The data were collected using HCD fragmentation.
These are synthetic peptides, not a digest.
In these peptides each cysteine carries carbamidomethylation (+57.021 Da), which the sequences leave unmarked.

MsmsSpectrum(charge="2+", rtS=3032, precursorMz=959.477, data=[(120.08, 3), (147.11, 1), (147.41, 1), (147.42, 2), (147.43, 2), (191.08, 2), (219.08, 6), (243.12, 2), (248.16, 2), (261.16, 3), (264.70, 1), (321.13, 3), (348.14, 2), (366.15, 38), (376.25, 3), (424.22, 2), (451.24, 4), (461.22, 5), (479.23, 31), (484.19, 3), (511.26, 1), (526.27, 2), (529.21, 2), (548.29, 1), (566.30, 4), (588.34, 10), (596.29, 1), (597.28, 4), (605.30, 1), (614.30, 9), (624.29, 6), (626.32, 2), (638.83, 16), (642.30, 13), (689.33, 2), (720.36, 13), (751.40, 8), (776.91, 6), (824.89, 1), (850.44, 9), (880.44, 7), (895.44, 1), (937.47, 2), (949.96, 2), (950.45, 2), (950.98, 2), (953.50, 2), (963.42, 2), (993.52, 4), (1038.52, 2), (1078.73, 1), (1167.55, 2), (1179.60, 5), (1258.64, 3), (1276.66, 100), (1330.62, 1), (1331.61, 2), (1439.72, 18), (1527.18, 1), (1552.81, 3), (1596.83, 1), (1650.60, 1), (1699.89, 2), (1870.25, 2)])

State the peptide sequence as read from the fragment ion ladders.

Precursor m/z = 959.477, charge = 2+, neutral mass = 1916.939 Da.

y ladder, read from the C-terminal end, beginning with water plus a proton (19.018):
y1 147.11: +128.09 = K
y2 248.16: +101.05 = T
y3 376.25: +128.09 = K
y5 588.34: +212.09 = a gap, perhaps D + P
y6 751.40: +163.06 = Y
y7 880.44: +129.04 = E
y8 993.52: +113.08 = L/I
y9 1179.60: +186.08 = W
y10 1276.66: +97.06 = P
y11 1439.72: +163.06 = Y
y12 1552.81: +113.09 = L/I
y13 1699.89: +147.08 = F
Last y ion to whole peptide (MH+): 218.06 = a gap, perhaps A + M(+15.99), or M + S

With a proton (1.007) as the starting point, the b ladder from the N-terminus reads:
b2 219.08: +218.07 = a gap, perhaps A + M(+15.99), or M + S
b3 366.15: +147.07 = F
b4 479.23: +113.08 = L/I
b5 642.30: +163.07 = Y
b? 1167.55: +525.25 = a gap, not read here
b? 1330.62: +163.07 = Y

So far the sequence reads (218.07 Da)FLYPWLEY(212.09 Da)KTK, with masses in place of the unread parts. I and L are not distinguished.

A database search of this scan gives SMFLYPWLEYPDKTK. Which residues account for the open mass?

218.07 Da is SM, whose residues add up to 218.073.
212.09 Da is PD, whose residues add up to 212.080.
Peptide mass: 1916.938 Da (calculated).

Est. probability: 99%
Fragment matches:
immonium F 120.08
y1 147.11
a2 191.08
b2 219.08
y2 248.16
FL internal 261.16
b3-H2O 348.14
b3 366.15
y3 376.25
FLY internal 424.22
a4 451.24
b4-H2O 461.22
b4 479.23
PWLE internal 526.27
y5 588.34
a5 614.30
b5-H2O 624.29
y10 2+ 638.83
b5 642.30
PWLEY internal 689.33
y11 2+ 720.36
y6 751.40
y12 2+ 776.91
y13 2+ 850.44
y7 880.44
y8 993.52
b9 1167.55
y9 1179.60
y10-H2O 1258.64
y10 1276.66
b10 1330.62
b10 isotope 1331.61
y11 1439.72
y12 1552.81
y13 1699.89